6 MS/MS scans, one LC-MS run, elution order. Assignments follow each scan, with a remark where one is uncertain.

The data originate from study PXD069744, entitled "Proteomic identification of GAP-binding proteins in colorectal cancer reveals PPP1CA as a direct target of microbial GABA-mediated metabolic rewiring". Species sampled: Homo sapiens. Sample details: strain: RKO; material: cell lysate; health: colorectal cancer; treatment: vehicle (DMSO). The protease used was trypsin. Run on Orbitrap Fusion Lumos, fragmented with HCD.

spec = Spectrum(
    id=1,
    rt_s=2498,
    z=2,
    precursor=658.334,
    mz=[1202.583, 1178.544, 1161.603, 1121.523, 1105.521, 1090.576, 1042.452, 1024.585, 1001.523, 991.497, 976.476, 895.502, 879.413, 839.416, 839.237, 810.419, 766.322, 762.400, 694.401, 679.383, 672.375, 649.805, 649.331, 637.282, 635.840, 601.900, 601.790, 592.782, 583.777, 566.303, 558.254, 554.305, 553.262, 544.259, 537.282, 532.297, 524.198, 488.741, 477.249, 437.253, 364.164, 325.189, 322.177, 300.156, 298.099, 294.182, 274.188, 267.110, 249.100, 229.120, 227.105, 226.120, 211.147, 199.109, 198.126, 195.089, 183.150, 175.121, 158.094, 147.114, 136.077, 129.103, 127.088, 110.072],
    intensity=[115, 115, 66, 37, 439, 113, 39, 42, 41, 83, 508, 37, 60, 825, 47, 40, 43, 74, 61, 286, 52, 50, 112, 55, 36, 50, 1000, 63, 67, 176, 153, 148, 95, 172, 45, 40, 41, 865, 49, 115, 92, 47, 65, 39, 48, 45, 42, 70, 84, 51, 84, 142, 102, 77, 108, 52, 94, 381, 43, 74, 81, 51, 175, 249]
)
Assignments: y1 175.121, y2 274.188, y3 437.253, y4 566.303, y5 679.383, y6 839.416, y7 976.476, y7++ 488.741, y8 1105.521, y8++ 553.262, y9 1202.583, y9++ 601.790, b2 211.147, b4 477.249, b5 637.282, b7 879.413, y1-NH3 158.094, y8-H2O++ 544.259, y9-H2O++ 592.782, b3-H2O 322.177, a2 183.150, precursor-H2O++ 649.331, internal PE-CO 199.109, internal PE 227.105, internal EH-H2O 249.100, internal EH 267.110, internal HC(cam) 298.099, internal PEH 364.164, internal PEHC(cam) 524.198, internal PEHC(cam)IE 766.322, immonium H 110.072, immonium Y 136.077
Proposed peptide: LPEHC(cam)IEYVR [99%]
Species: Homo sapiens

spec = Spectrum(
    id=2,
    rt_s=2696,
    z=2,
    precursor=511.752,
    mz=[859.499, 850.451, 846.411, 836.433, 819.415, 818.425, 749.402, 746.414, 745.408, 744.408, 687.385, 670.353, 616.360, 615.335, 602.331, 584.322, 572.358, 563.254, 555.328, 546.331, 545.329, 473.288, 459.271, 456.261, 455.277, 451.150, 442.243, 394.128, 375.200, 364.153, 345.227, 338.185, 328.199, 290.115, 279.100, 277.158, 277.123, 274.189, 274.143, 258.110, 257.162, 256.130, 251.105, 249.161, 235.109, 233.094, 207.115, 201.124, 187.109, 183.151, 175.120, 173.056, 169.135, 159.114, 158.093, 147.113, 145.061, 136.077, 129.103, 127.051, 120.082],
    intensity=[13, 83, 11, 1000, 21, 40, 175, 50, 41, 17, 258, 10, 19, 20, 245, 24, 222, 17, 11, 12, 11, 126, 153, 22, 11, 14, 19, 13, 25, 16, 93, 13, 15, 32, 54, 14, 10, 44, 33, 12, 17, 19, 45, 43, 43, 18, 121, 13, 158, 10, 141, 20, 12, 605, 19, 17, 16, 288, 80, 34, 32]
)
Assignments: y1 175.120, y2 274.189, y3 345.227, y4 459.271, y5 572.358, y6 687.385, y7 850.451, b2 173.056, b4 451.150, y1-NH3 158.093, y2-NH3 257.162, y3-NH3 328.199, y4-NH3 442.243, y5-NH3 555.328, y6-NH3 670.353, a2 145.061, internal DYD 394.128, immonium Y 136.077
Proposed peptide: GDYDLNAVR [99%]
Species: Homo sapiens
Another precursor seems to contribute: SVSFEQAVR (2+, m/z 511.77): b2 187.109, b3 274.143, y4 473.288, y5 602.331, y6 749.402, y7 836.433

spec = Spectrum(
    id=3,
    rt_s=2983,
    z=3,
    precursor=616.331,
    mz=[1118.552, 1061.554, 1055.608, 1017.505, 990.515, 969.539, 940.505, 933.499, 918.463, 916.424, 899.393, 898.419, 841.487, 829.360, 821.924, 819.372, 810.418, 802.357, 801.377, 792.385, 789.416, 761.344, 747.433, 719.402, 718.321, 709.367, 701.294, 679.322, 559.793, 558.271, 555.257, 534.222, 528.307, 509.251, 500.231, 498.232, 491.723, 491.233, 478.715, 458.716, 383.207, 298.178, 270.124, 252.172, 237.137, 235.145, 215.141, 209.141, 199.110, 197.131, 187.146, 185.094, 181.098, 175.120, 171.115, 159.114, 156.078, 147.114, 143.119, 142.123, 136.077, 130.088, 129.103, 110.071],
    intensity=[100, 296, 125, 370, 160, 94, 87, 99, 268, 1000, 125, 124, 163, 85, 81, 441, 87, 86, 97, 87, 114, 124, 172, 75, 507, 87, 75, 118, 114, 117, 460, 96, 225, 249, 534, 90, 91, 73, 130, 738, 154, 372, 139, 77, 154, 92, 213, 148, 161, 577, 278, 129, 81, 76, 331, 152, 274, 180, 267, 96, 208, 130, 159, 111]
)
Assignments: y1 147.114, y9 1055.608, y9++ 528.307, b5 558.271, b7 792.385, y1-H2O 129.103, y1-NH3 130.088, b2-H2O 185.094, b12-H2O++ 679.322, immonium H 110.071
Proposed peptide: TTAHFPHPPQC(cam)TLLVK [60%]

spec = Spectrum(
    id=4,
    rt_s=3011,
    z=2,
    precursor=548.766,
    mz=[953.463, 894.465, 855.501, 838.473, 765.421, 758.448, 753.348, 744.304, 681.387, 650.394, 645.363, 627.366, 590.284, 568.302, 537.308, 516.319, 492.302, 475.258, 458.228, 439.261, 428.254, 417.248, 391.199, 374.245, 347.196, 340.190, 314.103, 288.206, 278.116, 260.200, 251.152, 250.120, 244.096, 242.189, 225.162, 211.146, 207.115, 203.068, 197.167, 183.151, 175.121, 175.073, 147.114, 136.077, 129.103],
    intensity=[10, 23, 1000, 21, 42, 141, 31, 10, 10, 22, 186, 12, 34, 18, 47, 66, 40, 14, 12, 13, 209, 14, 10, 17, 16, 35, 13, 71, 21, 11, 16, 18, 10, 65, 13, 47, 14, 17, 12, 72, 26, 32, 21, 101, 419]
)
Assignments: y1 147.114, y2 260.200, y3 374.245, y4 537.308, y5 650.394, y6 765.421, y7 894.465, b2 203.068, y1-H2O 129.103, y2-H2O 242.189, b3-H2O 314.103, a2 175.073, immonium Y 136.077
Proposed peptide: DSEDIYNLK [90%]
Species: Homo sapiens

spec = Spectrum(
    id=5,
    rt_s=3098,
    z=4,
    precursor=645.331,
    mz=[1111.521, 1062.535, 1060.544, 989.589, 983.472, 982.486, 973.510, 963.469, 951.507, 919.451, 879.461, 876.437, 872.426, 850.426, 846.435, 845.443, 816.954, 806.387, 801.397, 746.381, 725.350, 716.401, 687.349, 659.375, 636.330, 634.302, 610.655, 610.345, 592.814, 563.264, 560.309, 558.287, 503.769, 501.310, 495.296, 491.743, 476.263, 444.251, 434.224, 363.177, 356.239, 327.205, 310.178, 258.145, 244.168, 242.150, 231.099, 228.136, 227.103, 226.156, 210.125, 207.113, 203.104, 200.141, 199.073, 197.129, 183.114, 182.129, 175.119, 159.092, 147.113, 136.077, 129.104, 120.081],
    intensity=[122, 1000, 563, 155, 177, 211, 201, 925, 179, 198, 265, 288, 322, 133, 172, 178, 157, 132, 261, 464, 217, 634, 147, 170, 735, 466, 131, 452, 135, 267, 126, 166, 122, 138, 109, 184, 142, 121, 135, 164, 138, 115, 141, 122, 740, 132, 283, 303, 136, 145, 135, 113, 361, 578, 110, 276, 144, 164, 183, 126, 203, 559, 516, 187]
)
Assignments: y1 147.113, y2 244.168, y5 501.310, y7 659.375, y8 716.401, y9 879.461, b6 725.350, b6++ 363.177, b8 951.507, b8++ 476.263, b9 1111.521, b14++ 850.426, y1-H2O 129.104, y2-H2O 226.156, y5-H2O++ 242.150, b13-NH3++ 806.387, internal GSL 258.145, immonium Y 136.077
Proposed peptide: KGEIC(cam)HLLC(cam)KPEYAYGSAGSLPK [90%]
Species: Homo sapiens

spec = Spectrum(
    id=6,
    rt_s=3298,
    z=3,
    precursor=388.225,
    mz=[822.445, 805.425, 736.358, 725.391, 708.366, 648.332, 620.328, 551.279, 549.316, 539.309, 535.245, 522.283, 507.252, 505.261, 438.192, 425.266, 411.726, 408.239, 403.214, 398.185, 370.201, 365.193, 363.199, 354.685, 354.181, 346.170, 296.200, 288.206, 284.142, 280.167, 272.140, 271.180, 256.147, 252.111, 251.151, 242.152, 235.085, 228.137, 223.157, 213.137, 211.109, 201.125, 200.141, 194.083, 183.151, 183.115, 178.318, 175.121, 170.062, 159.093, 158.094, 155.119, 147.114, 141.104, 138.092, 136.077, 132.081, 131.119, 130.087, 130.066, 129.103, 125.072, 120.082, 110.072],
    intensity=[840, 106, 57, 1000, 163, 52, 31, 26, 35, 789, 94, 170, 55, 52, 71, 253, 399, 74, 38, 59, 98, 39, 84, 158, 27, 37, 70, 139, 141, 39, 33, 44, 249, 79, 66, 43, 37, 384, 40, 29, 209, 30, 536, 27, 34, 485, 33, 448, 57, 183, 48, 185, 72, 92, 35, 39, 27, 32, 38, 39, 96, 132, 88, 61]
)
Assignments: y1 175.121, y2 288.206, y3 425.266, y3++ 213.137, y4 539.309, y5 725.391, y5++ 363.199, y6 822.445, y6++ 411.726, b2 228.137, y1-NH3 158.094, y2-NH3 271.180, y3-NH3 408.239, y4-NH3 522.283, y5-NH3 708.366, y5-NH3++ 354.685, y6-NH3 805.425, y6-NH3++ 403.214, b2-NH3 211.109, a2 200.141, internal HI-CO 223.157, internal HI 251.151, internal NH 252.111, internal PW-CO 256.147, internal PW 284.142, internal PWN 398.185, internal WNH 438.192, internal PWNH 535.245, internal WNHI 551.279, internal PWNHI 648.332, immonium H 110.072, immonium W 159.093
Proposed peptide: LNIPWNHIR [99%]
Species: Homo sapiens